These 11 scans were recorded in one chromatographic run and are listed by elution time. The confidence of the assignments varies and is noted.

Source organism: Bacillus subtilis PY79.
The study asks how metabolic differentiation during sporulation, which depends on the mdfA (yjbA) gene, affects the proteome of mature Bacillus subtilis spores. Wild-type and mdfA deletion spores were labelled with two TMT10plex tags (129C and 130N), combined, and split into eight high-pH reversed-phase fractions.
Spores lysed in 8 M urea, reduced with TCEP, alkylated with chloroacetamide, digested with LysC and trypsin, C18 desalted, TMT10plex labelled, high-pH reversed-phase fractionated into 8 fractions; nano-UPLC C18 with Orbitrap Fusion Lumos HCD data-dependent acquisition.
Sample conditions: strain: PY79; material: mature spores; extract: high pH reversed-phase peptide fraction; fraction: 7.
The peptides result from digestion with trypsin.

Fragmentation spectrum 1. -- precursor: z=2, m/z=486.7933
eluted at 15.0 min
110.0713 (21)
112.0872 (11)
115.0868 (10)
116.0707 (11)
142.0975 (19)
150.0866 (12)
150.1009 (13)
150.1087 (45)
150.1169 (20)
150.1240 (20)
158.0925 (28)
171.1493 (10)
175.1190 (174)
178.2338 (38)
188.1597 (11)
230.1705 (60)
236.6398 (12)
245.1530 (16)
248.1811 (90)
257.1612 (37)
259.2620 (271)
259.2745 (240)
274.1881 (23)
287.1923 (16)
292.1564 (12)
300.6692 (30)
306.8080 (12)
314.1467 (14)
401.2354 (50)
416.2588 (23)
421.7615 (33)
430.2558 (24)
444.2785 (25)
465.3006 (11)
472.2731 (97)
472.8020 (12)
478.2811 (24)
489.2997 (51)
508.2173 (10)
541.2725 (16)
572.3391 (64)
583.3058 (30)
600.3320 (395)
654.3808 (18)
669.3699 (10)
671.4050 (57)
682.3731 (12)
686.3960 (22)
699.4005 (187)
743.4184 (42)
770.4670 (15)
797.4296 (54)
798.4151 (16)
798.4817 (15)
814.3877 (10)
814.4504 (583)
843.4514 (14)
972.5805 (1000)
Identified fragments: immonium R-NH3 at 112.0872; y1-NH3 at 158.0925; y1 at 175.1190; cleaved tag at 230.1705; y2-NH3 at 257.1612; y2 at 274.1881; b1 at 287.1923; int(NAQ) at 314.1467; b2 at 401.2354; a3 at 444.2785; b3 at 472.2731; parent-NH3^2+ at 478.2811; a4 at 572.3391; b4-NH3 at 583.3058; b4 at 600.3320; y6-NH3 at 669.3699; a5 at 671.4050; b5-NH3 at 682.3731; y6 at 686.3960; b5 at 699.4005; parent at 972.5805
Candidate peptides:
1. (tmt)-GNAQVVR (prob. 90%)

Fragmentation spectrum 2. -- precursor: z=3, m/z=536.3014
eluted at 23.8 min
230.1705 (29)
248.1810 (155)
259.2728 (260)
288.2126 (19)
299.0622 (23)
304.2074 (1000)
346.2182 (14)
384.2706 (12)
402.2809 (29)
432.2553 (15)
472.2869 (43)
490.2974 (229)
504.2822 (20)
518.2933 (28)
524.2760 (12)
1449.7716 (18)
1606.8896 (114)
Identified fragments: none made
Candidate peptides: no peptide assigned

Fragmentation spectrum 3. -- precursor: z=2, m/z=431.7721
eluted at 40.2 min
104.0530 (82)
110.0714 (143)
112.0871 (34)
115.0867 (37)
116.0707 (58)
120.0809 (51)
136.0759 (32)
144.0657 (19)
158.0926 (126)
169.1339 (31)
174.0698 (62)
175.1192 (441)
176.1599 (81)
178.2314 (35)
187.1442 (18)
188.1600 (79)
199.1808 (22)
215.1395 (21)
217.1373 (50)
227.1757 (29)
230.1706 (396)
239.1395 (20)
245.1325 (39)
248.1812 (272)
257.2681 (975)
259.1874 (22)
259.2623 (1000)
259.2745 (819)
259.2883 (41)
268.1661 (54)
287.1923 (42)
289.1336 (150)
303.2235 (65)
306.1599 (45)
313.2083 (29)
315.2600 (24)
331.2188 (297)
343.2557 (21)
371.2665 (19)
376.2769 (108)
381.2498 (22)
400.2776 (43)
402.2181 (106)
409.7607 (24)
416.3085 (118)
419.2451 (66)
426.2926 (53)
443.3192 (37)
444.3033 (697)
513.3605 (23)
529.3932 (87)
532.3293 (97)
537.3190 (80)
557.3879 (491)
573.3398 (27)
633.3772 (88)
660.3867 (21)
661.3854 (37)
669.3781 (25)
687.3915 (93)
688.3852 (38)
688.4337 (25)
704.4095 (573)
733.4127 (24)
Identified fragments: none made
Candidate peptides: no reliable match

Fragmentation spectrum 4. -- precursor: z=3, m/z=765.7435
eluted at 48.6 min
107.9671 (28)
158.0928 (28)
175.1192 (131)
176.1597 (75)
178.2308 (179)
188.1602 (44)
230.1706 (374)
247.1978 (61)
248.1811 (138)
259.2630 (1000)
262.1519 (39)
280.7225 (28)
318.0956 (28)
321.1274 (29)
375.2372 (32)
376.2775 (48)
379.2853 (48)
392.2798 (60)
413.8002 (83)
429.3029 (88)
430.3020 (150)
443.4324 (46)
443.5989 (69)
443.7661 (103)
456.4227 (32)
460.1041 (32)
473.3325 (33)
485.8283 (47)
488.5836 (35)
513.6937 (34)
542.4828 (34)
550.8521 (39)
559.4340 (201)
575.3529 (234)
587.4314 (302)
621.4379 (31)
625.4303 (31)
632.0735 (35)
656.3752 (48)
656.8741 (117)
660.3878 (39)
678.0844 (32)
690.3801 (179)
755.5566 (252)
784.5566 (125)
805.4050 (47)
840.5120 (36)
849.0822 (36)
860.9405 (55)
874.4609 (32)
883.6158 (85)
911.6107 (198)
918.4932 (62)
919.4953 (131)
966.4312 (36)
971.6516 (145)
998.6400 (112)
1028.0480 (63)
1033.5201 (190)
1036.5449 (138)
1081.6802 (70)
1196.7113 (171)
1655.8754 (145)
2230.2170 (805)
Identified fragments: none made
Candidate peptides: unassigned

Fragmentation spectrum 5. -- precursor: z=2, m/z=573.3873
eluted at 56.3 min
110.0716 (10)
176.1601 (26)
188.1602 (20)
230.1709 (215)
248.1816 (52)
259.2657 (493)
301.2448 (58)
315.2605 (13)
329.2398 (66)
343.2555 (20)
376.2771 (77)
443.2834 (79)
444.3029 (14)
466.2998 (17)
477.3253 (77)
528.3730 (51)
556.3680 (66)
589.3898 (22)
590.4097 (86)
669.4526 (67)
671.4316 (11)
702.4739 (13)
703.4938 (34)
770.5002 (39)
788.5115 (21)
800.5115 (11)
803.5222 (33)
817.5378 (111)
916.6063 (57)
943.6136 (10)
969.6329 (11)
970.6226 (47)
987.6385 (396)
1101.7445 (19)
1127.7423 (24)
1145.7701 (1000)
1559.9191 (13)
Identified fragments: cleaved tag at 230.1709; a1 at 301.2448; b1 at 329.2398; y1 at 376.2771; y2 at 477.3253; b5 at 669.4526; b6 at 770.5002; y6-NH3 at 800.5115; y6 at 817.5378; parent at 1145.7701
Candidate peptides:
1. (tmt)-VIAVGTK(tmt) (prob. 30%)

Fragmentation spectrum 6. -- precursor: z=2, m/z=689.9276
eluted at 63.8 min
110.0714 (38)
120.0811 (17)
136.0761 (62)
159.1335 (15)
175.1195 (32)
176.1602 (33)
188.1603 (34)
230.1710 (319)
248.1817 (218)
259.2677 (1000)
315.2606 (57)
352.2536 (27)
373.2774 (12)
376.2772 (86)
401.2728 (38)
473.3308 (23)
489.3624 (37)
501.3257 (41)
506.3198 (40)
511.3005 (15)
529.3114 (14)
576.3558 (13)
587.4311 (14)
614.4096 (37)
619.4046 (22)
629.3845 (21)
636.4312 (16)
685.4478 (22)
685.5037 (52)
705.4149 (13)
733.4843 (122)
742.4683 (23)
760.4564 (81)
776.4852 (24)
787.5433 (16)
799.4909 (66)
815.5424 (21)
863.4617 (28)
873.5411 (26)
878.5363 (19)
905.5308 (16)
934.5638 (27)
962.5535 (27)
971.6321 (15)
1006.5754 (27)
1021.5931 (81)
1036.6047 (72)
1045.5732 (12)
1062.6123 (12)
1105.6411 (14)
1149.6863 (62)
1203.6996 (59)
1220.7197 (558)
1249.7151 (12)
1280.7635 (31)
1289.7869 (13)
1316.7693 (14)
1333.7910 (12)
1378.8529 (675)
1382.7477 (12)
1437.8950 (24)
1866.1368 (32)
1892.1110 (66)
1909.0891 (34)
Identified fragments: immonium F at 120.0811; cleaved tag at 230.1710; y1 at 376.2772; a2 at 473.3308; y2 at 489.3624; b2 at 501.3257; y3-NH3 at 619.4046; y3 at 636.4312; y5 at 878.5363; y6-NH3 at 962.5535; parent at 1378.8529
Candidate peptides:
1. (ac)-K(tmt)TNQFLK(tmt) (prob. 60%)

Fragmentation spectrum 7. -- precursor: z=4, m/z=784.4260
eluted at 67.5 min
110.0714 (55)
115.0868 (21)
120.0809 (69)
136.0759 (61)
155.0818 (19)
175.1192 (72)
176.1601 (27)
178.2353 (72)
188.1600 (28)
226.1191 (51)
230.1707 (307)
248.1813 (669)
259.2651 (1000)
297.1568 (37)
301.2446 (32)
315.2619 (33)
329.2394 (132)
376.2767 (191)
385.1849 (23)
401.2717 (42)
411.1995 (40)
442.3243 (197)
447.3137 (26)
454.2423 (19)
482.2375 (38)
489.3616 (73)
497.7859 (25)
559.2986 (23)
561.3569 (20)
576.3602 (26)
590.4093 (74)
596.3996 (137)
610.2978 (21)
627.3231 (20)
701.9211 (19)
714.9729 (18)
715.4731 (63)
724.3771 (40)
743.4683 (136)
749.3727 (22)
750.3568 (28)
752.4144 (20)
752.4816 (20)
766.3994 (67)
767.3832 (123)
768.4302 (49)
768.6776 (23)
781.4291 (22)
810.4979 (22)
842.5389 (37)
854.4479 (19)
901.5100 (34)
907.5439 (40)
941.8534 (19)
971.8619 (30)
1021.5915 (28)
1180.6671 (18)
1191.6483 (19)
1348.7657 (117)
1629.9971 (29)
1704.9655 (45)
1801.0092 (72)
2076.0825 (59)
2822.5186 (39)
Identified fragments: none made
Candidate peptides: unknown

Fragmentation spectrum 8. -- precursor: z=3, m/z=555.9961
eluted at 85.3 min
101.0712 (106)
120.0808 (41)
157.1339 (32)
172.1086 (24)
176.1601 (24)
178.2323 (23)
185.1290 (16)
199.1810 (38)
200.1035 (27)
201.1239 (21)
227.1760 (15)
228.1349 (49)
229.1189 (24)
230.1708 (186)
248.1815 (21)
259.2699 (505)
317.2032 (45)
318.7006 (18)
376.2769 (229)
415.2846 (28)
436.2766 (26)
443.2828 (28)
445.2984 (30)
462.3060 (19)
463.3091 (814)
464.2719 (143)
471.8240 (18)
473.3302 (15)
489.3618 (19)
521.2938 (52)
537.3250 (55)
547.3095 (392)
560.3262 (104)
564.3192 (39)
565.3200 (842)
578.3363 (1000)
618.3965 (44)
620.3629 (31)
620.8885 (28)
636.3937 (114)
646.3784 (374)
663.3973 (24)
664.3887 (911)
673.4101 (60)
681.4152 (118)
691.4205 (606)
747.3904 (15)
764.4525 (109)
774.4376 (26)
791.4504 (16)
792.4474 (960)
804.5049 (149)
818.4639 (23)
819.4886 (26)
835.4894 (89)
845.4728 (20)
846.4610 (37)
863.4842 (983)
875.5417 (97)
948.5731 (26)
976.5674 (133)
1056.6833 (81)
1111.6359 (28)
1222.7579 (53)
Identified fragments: none made
Candidate peptides: unassigned
Some peaks fit a peptide that may have been co-isolated: (tmt)-SFTVQALLDSK(tmt), charge 3, m/z 556.33; its peaks: y1 at 376.2769; y2 at 463.3091; b2 at 464.2719; b3 at 565.3200; y3 at 578.3363; b4 at 664.3887; y4 at 691.4205; b5 at 792.4474; y5 at 804.5049; b6 at 863.4842; y6 at 875.5417; b7 at 976.5674

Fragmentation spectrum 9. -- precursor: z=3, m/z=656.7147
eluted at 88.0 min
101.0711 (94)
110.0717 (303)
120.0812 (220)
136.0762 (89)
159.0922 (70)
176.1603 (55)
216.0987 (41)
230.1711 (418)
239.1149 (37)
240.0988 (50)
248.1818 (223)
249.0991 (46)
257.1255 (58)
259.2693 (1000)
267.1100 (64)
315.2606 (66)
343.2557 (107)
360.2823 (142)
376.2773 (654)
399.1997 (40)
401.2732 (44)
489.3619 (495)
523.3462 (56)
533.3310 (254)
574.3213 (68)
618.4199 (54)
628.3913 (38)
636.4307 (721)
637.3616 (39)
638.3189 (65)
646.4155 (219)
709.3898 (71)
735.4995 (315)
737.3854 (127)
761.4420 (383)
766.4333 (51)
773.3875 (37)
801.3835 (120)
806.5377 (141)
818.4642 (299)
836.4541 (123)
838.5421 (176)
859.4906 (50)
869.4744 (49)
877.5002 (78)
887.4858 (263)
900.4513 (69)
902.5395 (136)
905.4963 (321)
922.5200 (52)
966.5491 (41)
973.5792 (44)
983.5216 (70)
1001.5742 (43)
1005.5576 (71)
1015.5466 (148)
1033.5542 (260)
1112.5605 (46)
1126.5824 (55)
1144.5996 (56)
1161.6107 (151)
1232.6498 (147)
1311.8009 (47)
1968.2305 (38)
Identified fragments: none made
Candidate peptides: unidentified

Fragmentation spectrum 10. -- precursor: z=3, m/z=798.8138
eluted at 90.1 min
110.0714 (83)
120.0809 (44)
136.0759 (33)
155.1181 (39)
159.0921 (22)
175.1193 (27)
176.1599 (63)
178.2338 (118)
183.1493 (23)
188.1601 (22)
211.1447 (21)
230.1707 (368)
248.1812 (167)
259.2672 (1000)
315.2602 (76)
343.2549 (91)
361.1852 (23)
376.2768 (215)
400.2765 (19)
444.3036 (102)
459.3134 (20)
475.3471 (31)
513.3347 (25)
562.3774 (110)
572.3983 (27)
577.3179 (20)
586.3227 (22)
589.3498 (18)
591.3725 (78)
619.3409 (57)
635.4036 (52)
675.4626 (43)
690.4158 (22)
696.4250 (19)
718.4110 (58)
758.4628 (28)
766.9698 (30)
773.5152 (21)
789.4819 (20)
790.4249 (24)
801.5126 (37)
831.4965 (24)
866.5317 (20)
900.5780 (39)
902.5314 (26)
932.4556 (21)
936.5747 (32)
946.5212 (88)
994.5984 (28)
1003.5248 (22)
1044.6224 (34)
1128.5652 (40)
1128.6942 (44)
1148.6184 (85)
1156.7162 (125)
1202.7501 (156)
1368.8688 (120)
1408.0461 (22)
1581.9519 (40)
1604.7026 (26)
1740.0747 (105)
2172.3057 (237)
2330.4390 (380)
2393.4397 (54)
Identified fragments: immonium F at 120.0809; cleaved tag at 230.1707; a1 at 315.2602; b1 at 343.2549; y1 at 376.2768; b2 at 444.3036; y2-CH4SO at 459.3134; y3-CH4SO at 572.3983; b3 at 591.3725; y5-CH4SO at 758.4628; a5 at 773.5152; b5 at 801.5126; b6 at 900.5780; y12^2+ at 902.5314; b13^2+ at 936.5747; b8 at 1128.6942; y7-CH4SO at 1202.7501; y12-CH4SO at 1740.0747
Candidate peptides:
1. (tmt)-LTFPIVLDSK(tmt)GELM(ox)K(tmt) (prob. 90%)

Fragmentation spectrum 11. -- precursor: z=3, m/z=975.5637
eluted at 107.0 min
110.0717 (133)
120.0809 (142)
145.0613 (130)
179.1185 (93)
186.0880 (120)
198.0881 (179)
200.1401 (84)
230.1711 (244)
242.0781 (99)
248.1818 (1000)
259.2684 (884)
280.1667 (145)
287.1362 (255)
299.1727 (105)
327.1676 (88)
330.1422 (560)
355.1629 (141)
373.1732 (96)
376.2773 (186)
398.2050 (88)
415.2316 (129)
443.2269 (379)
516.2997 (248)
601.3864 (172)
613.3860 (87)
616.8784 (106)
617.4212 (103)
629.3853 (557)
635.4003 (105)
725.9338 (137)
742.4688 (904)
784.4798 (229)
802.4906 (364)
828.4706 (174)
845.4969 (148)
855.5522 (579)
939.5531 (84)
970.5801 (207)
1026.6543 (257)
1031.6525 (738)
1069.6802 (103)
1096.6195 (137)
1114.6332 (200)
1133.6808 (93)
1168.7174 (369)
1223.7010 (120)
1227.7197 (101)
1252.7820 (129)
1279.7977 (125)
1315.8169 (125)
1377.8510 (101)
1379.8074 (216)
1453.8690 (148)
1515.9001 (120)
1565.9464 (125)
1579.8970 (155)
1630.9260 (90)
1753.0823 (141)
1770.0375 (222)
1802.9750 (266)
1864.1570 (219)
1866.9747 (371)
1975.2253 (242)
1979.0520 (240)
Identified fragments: none made
Candidate peptides: none found